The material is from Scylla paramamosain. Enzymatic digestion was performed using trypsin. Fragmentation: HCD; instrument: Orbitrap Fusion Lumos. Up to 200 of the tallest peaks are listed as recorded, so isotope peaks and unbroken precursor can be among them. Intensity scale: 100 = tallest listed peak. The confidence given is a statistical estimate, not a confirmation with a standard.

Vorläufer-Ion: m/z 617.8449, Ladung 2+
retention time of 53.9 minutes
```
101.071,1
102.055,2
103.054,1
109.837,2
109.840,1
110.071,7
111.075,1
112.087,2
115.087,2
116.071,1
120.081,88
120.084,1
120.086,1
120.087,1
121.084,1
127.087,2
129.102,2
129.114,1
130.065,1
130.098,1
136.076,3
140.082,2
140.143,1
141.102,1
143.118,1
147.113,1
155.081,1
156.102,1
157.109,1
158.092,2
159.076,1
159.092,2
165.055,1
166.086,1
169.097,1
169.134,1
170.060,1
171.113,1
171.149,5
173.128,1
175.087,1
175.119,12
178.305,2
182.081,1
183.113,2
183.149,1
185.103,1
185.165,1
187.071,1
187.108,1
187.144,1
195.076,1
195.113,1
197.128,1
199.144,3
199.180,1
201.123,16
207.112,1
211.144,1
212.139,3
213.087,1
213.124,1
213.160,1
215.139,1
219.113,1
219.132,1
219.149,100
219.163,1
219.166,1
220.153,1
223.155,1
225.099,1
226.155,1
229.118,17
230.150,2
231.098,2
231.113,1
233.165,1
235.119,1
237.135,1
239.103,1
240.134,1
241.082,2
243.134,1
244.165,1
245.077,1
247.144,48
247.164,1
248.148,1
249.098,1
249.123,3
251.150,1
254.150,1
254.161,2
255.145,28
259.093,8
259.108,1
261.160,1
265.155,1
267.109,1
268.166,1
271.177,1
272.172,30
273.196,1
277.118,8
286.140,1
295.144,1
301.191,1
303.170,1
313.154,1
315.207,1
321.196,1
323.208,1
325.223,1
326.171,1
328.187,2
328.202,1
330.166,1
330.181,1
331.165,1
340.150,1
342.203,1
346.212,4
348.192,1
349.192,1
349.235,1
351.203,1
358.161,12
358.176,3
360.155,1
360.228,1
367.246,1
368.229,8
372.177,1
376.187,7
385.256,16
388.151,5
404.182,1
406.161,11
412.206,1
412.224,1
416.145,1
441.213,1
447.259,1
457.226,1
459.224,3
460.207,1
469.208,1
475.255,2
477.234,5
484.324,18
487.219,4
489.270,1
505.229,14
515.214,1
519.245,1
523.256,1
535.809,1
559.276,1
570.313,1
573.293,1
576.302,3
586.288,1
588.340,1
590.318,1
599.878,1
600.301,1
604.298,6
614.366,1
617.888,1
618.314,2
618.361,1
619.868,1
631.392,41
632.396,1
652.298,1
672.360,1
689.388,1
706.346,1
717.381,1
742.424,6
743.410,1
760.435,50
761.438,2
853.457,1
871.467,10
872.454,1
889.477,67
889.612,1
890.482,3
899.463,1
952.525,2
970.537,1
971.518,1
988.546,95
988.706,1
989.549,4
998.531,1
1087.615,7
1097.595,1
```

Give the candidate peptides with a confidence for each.
FVVEEFVLPR, 99%

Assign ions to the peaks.
102.055 is imm E | 112.087 is imm R-NH3 | 120.081 is imm F | 129.114 is imm R | 157.109 is y_1-H2O | 158.092 is y_1-NH3 | 171.149 is internal VV-CO | 175.119 is y_1 | 183.149 is internal LP-CO | 185.165 is internal VL-CO | 199.144 is internal VV | 201.123 is internal VE-CO | 211.144 is internal LP | 213.160 is internal VL | 219.149 is a_2 | 220.153 is a_2 M+1 | 229.118 is internal VE | 231.098 is internal EE-CO | 241.082 is internal EE-H2O | 247.144 is b_2 | 248.148 is b_2 M+1 | 249.123 is internal EF-CO | 254.161 is y_2-H2O | 255.145 is y_2-NH3 | 259.093 is internal EE | 259.108 is internal EF-H2O | 272.172 is y_2 | 277.118 is internal EF | 328.187 is internal VVE | 328.202 is b_3-H2O | 340.150 is internal VEE-H2O | 346.212 is b_3 | 358.161 is internal VEE | 358.176 is internal EFV-H2O | 360.228 is internal FVL | 367.246 is y_3-H2O | 368.229 is y_3-NH3 | 376.187 is internal EFV | 385.256 is y_3 | 388.151 is internal EEF-H2O | 406.161 is internal EEF | 447.259 is a_4 | 457.226 is internal VVEE | 475.255 is b_4 | 484.324 is y_4 | 489.270 is internal EFVL | 505.229 is internal VEEF | 576.302 is a_5 | 586.288 is b_5-H2O | 604.298 is b_5 | 614.366 is y_5-NH3 | 631.392 is y_5 | 632.396 is y_5 M+1 | 742.424 is y_6-H2O | 743.410 is y_6-NH3 | 760.435 is y_6 | 761.438 is y_6 M+1 | 871.467 is y_7-H2O | 872.454 is y_7-NH3 | 889.477 is y_7 | 890.482 is y_7 M+1 | 970.537 is y_8-H2O | 971.518 is y_8-NH3 | 988.546 is y_8 | 989.549 is y_8 M+1 | 1087.615 is y_9

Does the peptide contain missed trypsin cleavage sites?
No missed sites.

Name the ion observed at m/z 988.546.
That's y_8 at m/z 988.546, in other words the last 8 residues (VEEFVLPR), charge 1+.

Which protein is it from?
Alpha-2-macroglobulin (a2m, S6DEP8), residues 222 to 231.